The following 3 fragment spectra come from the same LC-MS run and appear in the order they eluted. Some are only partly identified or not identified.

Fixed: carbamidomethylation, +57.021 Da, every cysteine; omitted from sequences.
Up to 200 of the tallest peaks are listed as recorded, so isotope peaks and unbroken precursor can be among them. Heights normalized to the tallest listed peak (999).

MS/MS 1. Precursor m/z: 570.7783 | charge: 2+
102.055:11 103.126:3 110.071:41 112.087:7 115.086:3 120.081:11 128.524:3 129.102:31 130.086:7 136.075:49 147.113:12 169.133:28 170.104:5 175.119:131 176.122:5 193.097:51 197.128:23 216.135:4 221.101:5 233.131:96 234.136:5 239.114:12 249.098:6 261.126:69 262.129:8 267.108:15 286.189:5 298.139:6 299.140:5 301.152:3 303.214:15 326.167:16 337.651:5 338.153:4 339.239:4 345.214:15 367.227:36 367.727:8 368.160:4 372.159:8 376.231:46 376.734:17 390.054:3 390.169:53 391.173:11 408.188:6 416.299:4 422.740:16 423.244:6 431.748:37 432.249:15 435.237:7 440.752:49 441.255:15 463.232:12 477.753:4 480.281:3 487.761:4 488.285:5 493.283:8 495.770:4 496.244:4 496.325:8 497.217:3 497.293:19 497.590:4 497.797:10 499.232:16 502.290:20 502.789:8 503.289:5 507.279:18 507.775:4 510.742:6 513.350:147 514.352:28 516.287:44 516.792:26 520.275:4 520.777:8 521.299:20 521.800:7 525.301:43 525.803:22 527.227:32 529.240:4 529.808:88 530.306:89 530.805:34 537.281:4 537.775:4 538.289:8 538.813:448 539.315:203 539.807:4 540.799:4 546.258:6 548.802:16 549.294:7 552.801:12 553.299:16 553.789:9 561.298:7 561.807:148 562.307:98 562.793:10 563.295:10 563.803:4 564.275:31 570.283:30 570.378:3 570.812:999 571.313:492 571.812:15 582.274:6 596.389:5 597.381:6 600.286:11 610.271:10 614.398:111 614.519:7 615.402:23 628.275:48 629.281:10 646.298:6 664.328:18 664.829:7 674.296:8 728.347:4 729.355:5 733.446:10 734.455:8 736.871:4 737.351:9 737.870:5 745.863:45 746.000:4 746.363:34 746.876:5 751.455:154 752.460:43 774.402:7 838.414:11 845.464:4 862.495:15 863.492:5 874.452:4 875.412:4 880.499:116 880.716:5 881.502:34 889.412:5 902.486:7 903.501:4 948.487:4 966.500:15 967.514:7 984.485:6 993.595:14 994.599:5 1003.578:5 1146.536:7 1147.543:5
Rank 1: unassigned
Some peaks fit a peptide that may have been co-isolated: M(ox)LEHTPIKR (2+, m/z 570.81): y1 175.119, b2 261.126, y2 303.214, b3 390.169, y3 416.299, y4 513.350, b4 527.227, y5 614.398, b5 628.275, y6 751.455, b7 838.414, y7 880.499

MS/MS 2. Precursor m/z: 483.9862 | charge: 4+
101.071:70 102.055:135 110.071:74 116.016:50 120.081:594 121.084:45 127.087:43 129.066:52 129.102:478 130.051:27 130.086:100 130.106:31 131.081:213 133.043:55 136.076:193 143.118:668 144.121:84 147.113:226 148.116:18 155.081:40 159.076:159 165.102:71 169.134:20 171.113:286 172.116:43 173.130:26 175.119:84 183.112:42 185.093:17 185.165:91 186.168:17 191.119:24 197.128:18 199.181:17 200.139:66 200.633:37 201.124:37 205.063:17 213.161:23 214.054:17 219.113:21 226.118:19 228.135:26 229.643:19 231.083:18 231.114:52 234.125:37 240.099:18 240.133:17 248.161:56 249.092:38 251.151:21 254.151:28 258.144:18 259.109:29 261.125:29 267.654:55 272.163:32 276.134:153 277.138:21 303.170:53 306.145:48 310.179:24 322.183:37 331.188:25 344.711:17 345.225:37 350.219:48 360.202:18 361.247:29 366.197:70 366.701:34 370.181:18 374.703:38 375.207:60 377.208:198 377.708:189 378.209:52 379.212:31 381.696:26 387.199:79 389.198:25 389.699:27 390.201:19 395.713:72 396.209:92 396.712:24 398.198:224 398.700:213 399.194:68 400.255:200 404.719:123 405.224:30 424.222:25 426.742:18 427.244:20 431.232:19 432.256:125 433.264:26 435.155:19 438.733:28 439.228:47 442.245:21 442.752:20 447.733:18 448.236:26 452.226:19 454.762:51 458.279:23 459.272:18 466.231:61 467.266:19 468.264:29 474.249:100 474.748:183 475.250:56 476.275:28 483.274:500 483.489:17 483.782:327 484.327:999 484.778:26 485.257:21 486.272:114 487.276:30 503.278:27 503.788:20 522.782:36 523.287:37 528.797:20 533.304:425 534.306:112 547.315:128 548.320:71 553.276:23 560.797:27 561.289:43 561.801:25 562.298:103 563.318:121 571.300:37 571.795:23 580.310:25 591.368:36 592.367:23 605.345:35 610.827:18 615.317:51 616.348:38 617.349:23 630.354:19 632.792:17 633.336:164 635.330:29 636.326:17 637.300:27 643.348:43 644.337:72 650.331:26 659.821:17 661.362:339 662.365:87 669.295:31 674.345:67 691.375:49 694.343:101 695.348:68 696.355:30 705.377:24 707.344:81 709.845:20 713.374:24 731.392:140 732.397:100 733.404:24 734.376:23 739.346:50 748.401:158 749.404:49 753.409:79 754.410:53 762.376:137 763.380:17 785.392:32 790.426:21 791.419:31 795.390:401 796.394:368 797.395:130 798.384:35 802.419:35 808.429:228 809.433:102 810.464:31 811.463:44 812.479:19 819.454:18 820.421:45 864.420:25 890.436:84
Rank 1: unidentified
Some peaks fit a peptide that may have been co-isolated: IREYAEQYPGVK (3+, m/z 484.92): y1 147.113, y4 400.255, b4 562.298, y5 563.318, b5 633.336, y6 691.375, b6 762.376, y7 820.421, b7 890.436

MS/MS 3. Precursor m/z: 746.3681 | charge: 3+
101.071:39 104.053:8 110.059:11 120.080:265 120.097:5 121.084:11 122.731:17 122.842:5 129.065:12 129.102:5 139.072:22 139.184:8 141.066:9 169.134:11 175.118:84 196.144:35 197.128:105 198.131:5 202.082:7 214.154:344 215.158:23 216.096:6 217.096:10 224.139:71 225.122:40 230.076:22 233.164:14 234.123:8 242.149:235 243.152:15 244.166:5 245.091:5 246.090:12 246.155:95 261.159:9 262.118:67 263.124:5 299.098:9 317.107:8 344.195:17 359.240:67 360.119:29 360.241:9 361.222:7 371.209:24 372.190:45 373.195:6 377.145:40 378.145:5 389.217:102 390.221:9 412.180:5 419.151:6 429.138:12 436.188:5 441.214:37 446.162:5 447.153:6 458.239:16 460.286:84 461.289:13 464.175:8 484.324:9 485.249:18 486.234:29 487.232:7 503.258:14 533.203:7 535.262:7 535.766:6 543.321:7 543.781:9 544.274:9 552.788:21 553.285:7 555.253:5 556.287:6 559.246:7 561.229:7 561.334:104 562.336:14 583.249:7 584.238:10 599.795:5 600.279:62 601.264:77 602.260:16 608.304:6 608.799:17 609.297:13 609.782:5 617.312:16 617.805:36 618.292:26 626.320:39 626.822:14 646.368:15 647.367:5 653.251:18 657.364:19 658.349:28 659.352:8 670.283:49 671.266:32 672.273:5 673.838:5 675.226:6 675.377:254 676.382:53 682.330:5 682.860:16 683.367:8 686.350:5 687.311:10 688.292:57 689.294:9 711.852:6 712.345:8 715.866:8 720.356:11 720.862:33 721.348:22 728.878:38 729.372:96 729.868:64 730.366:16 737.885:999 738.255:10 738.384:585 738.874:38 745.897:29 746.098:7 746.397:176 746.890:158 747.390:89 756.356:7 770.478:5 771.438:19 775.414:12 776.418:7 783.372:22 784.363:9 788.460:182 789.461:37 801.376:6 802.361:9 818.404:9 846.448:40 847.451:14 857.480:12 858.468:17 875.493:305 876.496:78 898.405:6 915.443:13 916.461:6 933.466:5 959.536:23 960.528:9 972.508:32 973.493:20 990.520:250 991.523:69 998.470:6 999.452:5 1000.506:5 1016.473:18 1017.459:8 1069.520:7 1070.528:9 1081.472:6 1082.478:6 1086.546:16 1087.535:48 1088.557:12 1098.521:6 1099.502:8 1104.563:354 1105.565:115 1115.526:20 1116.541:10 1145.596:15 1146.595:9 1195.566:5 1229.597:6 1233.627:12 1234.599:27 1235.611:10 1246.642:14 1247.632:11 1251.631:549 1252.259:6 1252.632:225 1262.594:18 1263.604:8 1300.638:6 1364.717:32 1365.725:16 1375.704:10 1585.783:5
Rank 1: none found
Some peaks fit a peptide that may have been co-isolated: QLFNDSLNTTLAR (2+, m/z 746.89): y1 175.118, b2 242.149, y2 246.155, y3 359.240, b3 389.217, y4 460.286, b4 503.258, y5 561.334, b5 618.292, y6 675.377, y7 788.460, b7 818.404, y8 875.493, y9 990.520, y10 1104.563, b11 1247.632, y11 1251.631, y12 1364.717

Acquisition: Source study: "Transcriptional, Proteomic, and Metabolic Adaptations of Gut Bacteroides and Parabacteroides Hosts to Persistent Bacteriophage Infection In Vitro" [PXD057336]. Digested with trypsin. The instrument in this experiment was Orbitrap Exploris 480; ions were fragmented by HCD.